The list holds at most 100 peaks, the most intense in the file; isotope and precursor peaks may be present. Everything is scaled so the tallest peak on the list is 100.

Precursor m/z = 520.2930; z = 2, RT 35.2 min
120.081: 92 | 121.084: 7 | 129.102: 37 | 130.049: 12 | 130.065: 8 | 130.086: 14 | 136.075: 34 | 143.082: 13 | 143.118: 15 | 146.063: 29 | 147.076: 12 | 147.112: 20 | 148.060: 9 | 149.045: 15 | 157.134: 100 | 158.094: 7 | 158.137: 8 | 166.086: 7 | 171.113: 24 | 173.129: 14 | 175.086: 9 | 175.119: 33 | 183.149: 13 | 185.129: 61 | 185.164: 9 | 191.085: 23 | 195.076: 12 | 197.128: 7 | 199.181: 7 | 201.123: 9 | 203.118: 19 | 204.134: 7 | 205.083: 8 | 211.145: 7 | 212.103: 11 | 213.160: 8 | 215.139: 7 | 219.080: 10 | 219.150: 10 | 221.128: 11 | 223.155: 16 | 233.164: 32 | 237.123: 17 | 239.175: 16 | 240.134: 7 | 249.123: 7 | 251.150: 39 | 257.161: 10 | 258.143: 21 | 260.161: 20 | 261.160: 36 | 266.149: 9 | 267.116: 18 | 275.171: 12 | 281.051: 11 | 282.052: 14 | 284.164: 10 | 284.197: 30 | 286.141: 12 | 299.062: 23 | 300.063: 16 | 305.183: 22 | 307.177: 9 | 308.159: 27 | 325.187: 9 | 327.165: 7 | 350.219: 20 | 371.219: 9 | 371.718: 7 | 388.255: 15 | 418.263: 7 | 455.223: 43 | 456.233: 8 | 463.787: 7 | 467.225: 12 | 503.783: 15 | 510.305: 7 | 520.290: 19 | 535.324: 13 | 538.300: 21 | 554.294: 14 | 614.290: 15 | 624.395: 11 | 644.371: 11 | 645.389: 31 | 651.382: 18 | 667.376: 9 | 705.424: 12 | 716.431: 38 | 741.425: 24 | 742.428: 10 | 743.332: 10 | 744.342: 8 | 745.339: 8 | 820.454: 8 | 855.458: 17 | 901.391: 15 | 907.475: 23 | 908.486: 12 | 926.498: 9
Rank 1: LASTLVHLGE (very strong, 99%)
Calculated mass: 1038.5710 Da
Precursor error: +0.5 ppm
Matched intensity: 19%
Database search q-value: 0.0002
Specificity: one end was not made by the enzyme
Matched peaks: y1-H2O 130.049 | y1 148.060 | a2 157.134 | a2 M+1 158.137 | b2 185.129 | y2 205.083 | y6-H2O++ 325.187 | b8++ 418.263 | y4 455.223 | p++ 520.290 | y5 554.294 | y6 667.376 | y8 855.458 | y9 926.498

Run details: The sample analysed here came from Mus musculus. Proteolysis: trypsin. Fragmentation by HCD; spectra measured on Q Exactive HF.